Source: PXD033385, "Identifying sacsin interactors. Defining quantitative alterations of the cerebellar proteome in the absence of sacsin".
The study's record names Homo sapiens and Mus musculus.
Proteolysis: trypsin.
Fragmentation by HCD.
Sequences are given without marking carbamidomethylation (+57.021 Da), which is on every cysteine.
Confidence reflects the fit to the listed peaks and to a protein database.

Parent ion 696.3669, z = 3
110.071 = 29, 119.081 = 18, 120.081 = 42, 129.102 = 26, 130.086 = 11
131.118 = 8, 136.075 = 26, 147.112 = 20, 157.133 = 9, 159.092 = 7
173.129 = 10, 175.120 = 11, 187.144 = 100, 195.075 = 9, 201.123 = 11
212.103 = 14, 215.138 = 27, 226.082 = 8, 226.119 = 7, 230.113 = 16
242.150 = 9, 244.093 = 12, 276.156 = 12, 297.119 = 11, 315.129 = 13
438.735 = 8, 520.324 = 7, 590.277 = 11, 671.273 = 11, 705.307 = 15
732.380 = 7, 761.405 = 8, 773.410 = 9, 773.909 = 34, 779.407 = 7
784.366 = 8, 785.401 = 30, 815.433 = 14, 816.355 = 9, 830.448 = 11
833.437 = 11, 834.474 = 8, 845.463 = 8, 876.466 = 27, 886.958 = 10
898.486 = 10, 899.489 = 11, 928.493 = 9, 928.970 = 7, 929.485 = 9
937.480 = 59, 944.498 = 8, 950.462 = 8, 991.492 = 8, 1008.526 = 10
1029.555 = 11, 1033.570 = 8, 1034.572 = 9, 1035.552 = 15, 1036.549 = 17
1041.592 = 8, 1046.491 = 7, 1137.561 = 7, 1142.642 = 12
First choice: ENALLPN[Deamidated]WLHLPVGYHGR
Confidence: highly likely, 85%
PTMs: deamidation on N7; Formula: C97H143N27O25; Theoretical neutral mass: 2086.0748 Da; Explained intensity: 27%; Cleavages seen: 9 of 17; Protein match: Fumarylacetoacetase (Fah, P35505); Location: 145-162; Precursor neutral mass: 2086.079 Da
Peak labels: 175.12 -> y1, 785.40 -> y7, 898.49 -> y8, 1035.55 -> y9, 773.91 -> y13^2+, 830.45 -> y14^2+, 244.09 -> b2, 315.13 -> b3, 928.49 -> b16^2+, 226.08 -> b2-H2O, 297.12 -> b3-H2O, 110.07 -> imm H, 136.08 -> imm Y, 159.09 -> imm W, 899.49 -> y8 isotope, 1036.55 -> y9 isotope